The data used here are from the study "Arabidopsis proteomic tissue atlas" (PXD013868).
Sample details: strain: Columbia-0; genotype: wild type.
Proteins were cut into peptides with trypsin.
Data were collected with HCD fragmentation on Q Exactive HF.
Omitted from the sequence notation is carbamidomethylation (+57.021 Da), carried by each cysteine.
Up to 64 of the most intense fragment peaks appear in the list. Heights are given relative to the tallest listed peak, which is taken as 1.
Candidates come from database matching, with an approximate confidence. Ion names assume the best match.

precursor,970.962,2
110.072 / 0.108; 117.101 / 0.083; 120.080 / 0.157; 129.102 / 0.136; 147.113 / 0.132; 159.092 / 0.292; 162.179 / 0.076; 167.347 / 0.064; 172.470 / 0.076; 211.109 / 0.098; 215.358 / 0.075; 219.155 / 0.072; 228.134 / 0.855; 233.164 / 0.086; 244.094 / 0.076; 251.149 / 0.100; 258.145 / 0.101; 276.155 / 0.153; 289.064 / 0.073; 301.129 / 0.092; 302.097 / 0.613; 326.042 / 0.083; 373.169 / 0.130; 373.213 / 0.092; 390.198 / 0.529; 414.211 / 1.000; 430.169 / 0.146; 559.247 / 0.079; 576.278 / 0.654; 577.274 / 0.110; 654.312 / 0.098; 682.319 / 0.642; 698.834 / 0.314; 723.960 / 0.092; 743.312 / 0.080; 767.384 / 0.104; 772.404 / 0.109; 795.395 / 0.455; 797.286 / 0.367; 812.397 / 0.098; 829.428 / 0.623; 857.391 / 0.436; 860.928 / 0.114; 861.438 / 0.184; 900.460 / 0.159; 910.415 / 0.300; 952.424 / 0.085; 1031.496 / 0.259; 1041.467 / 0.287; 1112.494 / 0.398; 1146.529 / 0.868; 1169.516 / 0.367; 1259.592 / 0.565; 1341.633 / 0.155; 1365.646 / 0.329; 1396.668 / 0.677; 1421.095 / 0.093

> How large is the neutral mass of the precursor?
1939.909 Da; that is (m/z − 1.00728) times 2.

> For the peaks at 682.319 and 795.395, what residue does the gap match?
With a residue mass of 113.084, leucine or isoleucine (L/I) matches the gap of 113.076.

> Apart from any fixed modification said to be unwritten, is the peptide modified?
No, nothing to report.

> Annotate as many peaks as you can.
  147.113 y1 +K
  276.155 y2 +E
  390.198 y3 +N
  576.278 y4 +W
  772.404 y6 +PV
  829.428 y7 +G
  900.460 y8 +A
  1031.496 y9 +M
  1146.529 y10 +D
  1259.592 y11 +I
  1396.668 y12 +H
  698.834 y12^2+
  857.391 y14^2+ +WM
  228.134 b2 +VQ
  414.211 b3 +W
  682.319 b5 +MH
  795.395 b6 +I
  910.415 b7 +D
  1041.467 b8 +M
  1112.494 b9 +A
  1169.516 b10 +G
  1365.646 b12 +PV
  129.102 y1-H2O
  258.145 y2-H2O
  373.169 y3-NH3
  559.247 y4-NH3
  812.397 y7-NH3
  211.109 b2-NH3
  244.094 int. NE
  251.149 int. HI
  301.129 int. WN
  430.169 int. WNE
  110.072 immonium H
  159.092 immonium W

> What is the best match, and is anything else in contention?
VQWMHIDMAGPVWNEK [0.99]

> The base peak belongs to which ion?
m/z 414.211 is identified as b3, representing the first 3 residues (VQW), charge 1+.

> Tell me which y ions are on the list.
y1, y2, y3, y4, y6, y7, y8, y9, y10, y11, y12 and y14.

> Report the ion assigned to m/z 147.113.
The peak at m/z 147.113 comes from y1, that is, the last residue (K), charge 1+.